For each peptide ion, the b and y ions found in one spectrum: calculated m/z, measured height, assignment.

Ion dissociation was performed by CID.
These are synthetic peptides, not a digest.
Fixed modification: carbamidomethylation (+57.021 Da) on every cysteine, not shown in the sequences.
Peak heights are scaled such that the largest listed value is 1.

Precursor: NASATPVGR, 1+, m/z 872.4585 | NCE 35
273.119	0.018 <b3>
331.209	0.022 <y3>
344.156	0.015 <b4>
428.262	1.000 <y4>
445.204	0.260 <b5>
529.309	0.321 <y5>
542.257	0.055 <b6>
600.346	0.326 <y6>
641.325	0.126 <b7>
687.378	0.428 <y7>
698.347	0.142 <b8>
758.416	0.394 <y8>

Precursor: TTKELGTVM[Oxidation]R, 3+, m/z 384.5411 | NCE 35
161.581	0.005 <y2++>
166.102	0.005 <b3++>
175.119	0.285 <y1>
203.103	0.369 <b2>
230.624	0.045 <b4++>
287.166	0.097 <b5++>
315.676	0.116 <b6++>
322.154	0.750 <y2>
331.198	0.057 <b3>
346.692	0.047 <y6++>
411.213	0.015 <y7++>
415.735	0.118 <b8++>
421.223	0.519 <y3>
460.240	0.256 <b4>
475.260	1.000 <y8++>
489.252	0.074 <b9++>
522.270	0.473 <y4>
525.784	0.248 <y9++>
573.324	0.170 <b5>
579.292	0.087 <y5>
630.346	0.127 <b6>
692.376	0.006 <y6>
731.393	0.069 <b7>
821.419	0.008 <y7>
830.462	0.003 <b8>
977.497	0.001 <b9>

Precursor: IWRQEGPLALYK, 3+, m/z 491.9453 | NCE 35
147.113	0.011 <y1>
212.134	0.001 <y3++>
228.640	0.005 <b3++>
292.669	0.021 <b4++>
300.171	0.081 <b2>
304.194	0.001 <y5++>
310.176	0.055 <y2>
352.721	0.168 <y6++>
357.190	0.058 <b5++>
381.231	0.052 <y7++>
385.701	0.117 <b6++>
423.260	0.052 <y3>
434.227	0.032 <b7++>
445.753	0.003 <y8++>
456.272	0.017 <b3>
494.297	0.004 <y4>
509.782	0.003 <y9++>
526.288	0.032 <b9++>
582.830	0.023 <b10++>
584.330	0.027 <b4>
587.833	0.399 <y10++>
607.381	0.073 <y5>
664.362	0.016 <b11++>
680.872	1.000 <y11++>
704.434	0.175 <y6>
713.373	0.042 <b5>
761.456	0.100 <y7>
770.394	0.083 <b6>
867.447	0.006 <b7>
890.498	0.008 <y8>
980.531	0.002 <b8>
1018.557	0.001 <y9>
1051.568	0.007 <b9>
1164.652	0.003 <b10>

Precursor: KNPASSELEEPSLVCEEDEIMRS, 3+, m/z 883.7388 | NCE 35
262.151	0.102 <y2>
293.153	0.009 <b6++>
318.163	0.013 <y5++>
340.198	0.026 <b3>
393.191	0.244 <y3>
411.235	0.068 <b4>
414.217	0.013 <b8++>
440.197	0.048 <y7++>
498.267	0.051 <b5>
506.276	0.195 <y4>
543.259	0.110 <b10++>
584.734	0.169 <y9++>
585.299	0.178 <b6>
634.268	0.117 <y10++>
635.302	0.306 <b12++>
635.318	0.306 <y5>
690.810	0.108 <y11++>
691.844	0.512 <b13++>
714.342	0.306 <b7>
734.326	0.129 <y12++>
741.378	0.743 <b14++>
750.345	0.364 <y6>
782.853	0.471 <y13++>
821.393	0.354 <b15++>
827.426	0.376 <b8>
847.374	0.550 <y14++>
879.388	0.004 <y7>
885.914	0.004 <b16++>
950.436	0.301 <b17++>
956.468	0.244 <b9>
968.437	0.061 <y16++>
1007.949	0.072 <b18++>
1008.430	0.417 <y8>
1032.959	0.085 <y17++>
1072.470	0.442 <b19++>
1076.475	0.057 <y18++>
1085.511	0.537 <b10>
1129.012	1.000 <b20++>
1155.509	0.058 <y20++>
1168.461	0.590 <y9>
1182.564	0.039 <b11>
1194.533	0.965 <b21++>
1204.036	0.028 <y21++>
1261.057	0.059 <y22++>
1267.529	0.237 <y10>
1269.596	0.162 <b12>
1272.583	0.024 <b22++>
1380.613	0.037 <y11>
1382.680	0.081 <b13>
1467.645	0.016 <y12>
1481.748	0.097 <b14>
1564.698	0.067 <y13>
1693.741	0.010 <y14>

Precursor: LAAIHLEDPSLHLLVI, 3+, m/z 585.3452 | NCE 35
185.128	0.016 <b2>
231.170	0.029 <y2>
256.166	0.005 <b3>
310.200	0.003 <b6++>
344.254	0.005 <y3>
354.244	0.002 <y6++>
369.250	0.003 <b4>
374.721	0.007 <b7++>
432.235	0.026 <b8++>
446.287	0.036 <y8++>
457.338	0.008 <y4>
506.309	0.011 <b5>
524.277	0.009 <b10++>
568.322	0.047 <y10++>
594.397	0.005 <y5>
619.393	0.002 <b6>
649.349	0.013 <b12++>
693.393	0.009 <y12++>
705.891	0.026 <b13++>
707.481	0.007 <y6>
748.435	0.019 <b7>
749.935	0.024 <y13++>
785.454	0.195 <y14++>
794.513	0.010 <y7>
811.967	1.000 <b15++>
820.972	0.043 <y15++>
863.462	0.029 <b8>
891.566	0.015 <y8>
960.515	0.001 <b9>
1006.593	0.004 <y9>
1047.547	0.001 <b10>
1135.636	0.001 <y10>
1160.631	0.001 <b11>
1248.720	0.001 <y11>
1297.690	0.001 <b12>